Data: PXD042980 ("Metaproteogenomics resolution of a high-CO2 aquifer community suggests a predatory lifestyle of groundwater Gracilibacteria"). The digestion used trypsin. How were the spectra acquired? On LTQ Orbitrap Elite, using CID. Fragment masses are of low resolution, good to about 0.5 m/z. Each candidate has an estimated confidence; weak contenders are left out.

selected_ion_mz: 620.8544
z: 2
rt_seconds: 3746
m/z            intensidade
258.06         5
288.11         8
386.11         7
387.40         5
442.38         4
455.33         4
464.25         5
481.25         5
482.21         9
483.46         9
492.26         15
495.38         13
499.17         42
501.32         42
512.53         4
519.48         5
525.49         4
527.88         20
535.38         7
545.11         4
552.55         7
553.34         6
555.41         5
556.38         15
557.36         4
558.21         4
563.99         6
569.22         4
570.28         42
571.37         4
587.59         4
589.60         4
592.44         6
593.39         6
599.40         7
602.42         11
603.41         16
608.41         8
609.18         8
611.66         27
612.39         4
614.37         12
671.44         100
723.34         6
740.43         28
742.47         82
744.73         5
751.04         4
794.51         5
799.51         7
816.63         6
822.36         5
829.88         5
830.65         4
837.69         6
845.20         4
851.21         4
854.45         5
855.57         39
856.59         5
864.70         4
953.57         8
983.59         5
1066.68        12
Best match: DAAQLAGLNVLR
Assignment confidence: 0.50
Next best: DAAQLAGINVLR [0.50]
These differ only by I and L, which have the same mass.
Fragment annotation, assuming the first: 258.06: b3, 386.11: b4, 387.40: y3, 481.25: b5-H2O, 482.21: b5-NH3, 483.46: y4-H2O or y9-H2O++, 492.26: y9++, 499.17: b5, 501.32: y4, 527.88: y10++, 570.28: b6, 571.37: b6 13C, 609.18: b7-H2O, 611.66: precursor-H2O++, 614.37: y5, 671.44: y6, 723.34: b8-NH3, 740.43: b8, 742.47: y7, 854.45: b9, 855.57: y8, 856.59: y8 13C, 953.57: b10, 983.59: y9, 1066.68: b11